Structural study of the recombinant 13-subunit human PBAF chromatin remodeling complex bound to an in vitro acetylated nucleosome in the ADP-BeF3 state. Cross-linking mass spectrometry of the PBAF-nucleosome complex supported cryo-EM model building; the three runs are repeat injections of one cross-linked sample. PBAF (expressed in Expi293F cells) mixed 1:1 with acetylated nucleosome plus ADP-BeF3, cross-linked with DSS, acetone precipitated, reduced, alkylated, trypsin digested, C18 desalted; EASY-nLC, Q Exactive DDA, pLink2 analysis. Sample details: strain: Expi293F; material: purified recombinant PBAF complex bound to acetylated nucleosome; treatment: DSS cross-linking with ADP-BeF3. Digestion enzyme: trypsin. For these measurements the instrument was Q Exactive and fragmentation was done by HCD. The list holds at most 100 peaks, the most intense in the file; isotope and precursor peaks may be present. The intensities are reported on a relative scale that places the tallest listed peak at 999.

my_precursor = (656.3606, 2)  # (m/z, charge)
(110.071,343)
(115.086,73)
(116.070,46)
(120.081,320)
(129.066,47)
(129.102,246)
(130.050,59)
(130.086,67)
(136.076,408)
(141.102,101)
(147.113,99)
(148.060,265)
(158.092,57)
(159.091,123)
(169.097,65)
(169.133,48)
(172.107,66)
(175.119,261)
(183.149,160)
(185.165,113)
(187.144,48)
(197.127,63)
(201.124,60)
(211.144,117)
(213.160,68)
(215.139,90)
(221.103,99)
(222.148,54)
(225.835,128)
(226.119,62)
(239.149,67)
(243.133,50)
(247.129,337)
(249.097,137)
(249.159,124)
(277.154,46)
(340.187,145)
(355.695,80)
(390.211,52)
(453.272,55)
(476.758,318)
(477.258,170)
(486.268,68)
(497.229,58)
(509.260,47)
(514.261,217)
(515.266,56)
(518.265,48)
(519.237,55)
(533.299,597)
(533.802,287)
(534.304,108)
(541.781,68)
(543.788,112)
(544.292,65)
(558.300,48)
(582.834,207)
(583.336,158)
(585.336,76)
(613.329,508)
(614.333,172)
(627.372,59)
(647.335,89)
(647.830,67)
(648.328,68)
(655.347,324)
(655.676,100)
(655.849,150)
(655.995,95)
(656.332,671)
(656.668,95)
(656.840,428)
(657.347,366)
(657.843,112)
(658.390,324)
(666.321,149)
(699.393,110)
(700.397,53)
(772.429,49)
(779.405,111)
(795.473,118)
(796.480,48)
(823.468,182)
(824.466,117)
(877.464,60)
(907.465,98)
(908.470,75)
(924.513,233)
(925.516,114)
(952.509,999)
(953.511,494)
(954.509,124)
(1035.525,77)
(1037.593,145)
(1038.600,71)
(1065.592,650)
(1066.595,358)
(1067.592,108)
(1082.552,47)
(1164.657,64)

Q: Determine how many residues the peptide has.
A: Peptide length = 11 residues.

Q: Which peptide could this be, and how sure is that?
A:
  VREEVPLELVE [0.99]

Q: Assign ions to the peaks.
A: 148.060 is y1, 247.129 is y2, 699.393 is y6, 514.261 is b4, 613.329 is b5, 355.695 is b6^2+, 823.468 is b7, 952.509 is b8, 476.758 is b8^2+, 1065.592 is b9, 533.299 is b9^2+, 1164.657 is b10, 582.834 is b10^2+, 130.050 is y1-H2O, 239.149 is b2-NH3, 486.268 is a4, 585.336 is a5, 795.473 is a7, 924.513 is a8, 1037.593 is a9, 169.133 is internal VP-CO, 183.149 is internal PL-CO, 185.165 is internal LV-CO, 197.127 is internal VP, 211.144 is internal PL, 213.160 is internal LV, 215.139 is internal LE-CO, 243.133 is internal LE, 340.187 is internal PLE, 453.272 is internal PLEL, 477.258 is b8^2+ M+1, 515.266 is b4 M+1, 533.802 is b9^2+ M+1, 534.304 is b9^2+ M+2, 583.336 is b10^2+ M+1, 614.333 is b5 M+1, 700.397 is y6 M+1, 796.480 is a7 M+1, 824.466 is b7 M+1, 925.516 is a8 M+1, 953.511 is b8 M+1, 954.509 is b8 M+2, 1038.600 is a9 M+1, 1066.595 is b9 M+1, 1067.592 is b9 M+2